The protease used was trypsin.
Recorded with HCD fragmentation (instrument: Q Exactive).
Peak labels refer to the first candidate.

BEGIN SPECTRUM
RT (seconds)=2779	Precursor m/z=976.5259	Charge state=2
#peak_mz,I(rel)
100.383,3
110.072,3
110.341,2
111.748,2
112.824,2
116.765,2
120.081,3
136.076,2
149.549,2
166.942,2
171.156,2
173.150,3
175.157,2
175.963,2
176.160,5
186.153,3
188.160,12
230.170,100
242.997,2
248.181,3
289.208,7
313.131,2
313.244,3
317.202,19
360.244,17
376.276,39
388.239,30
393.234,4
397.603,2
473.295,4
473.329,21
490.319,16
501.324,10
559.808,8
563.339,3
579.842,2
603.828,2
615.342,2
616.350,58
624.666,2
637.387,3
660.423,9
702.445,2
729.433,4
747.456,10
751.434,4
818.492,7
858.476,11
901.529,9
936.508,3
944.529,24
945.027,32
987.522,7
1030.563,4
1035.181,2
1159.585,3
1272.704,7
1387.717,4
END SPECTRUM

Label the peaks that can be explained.
mz,ion
376.276,y1 +K[TMT6plex]
490.319,y2 +N
660.423,y4 +GL
747.456,y5 +S
818.492,y6 +A
317.202,b1 +[TMT6plex]-S
388.239,b2 +A
501.324,b3 +I
616.350,b4 +D
729.433,b5 +L
858.476,b6 +E
987.522,b7 +E
473.295,y2-NH3
901.529,y7-CH4SO
1272.704,y10-CH4SO
1387.717,y11-CH4SO
289.208,a1
360.244,a2
473.329,a3
944.529,precursor-CH4SO(2+)
230.170,whole tag
945.027,precursor-CH4SO(2+) isotope

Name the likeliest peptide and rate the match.
[TMT6plex]-SAIDLEEM[Oxidation]ASGLNK[TMT6plex] (0.99)

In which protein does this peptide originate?
Signal recognition particle subunit SRP54 (Srp54, P14576), residues 58 to 71 (other genes whose proteins hold it: 2).

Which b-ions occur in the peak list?
b1, b2, b3, b4, b5, b6 and b7.

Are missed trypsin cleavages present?
No, none.

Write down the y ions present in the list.
y1, y2, y4, y5 and y6.